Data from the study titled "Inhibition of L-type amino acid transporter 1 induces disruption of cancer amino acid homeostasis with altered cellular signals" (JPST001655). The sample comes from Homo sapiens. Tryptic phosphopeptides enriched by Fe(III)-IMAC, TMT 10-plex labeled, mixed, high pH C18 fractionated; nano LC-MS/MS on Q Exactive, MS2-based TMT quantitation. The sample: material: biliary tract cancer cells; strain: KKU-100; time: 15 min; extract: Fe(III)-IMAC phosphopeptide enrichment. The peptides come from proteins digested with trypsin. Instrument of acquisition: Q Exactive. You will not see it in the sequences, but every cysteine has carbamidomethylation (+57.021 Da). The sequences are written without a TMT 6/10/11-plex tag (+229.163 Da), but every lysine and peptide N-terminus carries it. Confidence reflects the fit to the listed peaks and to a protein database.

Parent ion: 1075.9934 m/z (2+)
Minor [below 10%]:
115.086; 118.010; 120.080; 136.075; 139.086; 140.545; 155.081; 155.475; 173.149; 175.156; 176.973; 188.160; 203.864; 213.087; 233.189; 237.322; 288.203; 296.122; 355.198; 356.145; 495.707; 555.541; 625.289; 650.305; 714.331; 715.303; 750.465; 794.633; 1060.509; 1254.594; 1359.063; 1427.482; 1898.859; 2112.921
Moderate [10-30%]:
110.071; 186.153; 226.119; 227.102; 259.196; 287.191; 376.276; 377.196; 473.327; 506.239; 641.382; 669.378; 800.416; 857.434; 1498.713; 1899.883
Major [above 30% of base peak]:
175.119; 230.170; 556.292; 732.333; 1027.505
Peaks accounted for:
  175.12 y1 +R
  377.20 y3 +MA
  506.24 y4 +E
  732.33 y6 +PE
  287.19 b1 +G
  556.29 b4 +PGD
  669.38 b5 +L
  800.42 b6 +M
  857.43 b7 +G
  715.30 y6-NH3
  259.20 a1
  641.38 a5
  356.15 internal PEE
  230.17 whole tag
Likeliest peptide: GPGDLMGPQGLS(ph)PEEMAR [almost certain, 99%]
Chemical formula: C84[13C]4H145N23[15N]O32PS2 | Explained intensity: 49% | Backbone bonds with an ion: 9 of 17 | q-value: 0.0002 | Protein: B-cell CLL/lymphoma 9-like protein (BCL9L, Q86UU0) | Location: 802-819 | Organism: Homo sapiens | Precursor neutral mass: 2149.972 Da | Residues whose order the peaks leave open: P2-D4, P8-S12, P13-E14, M16-A17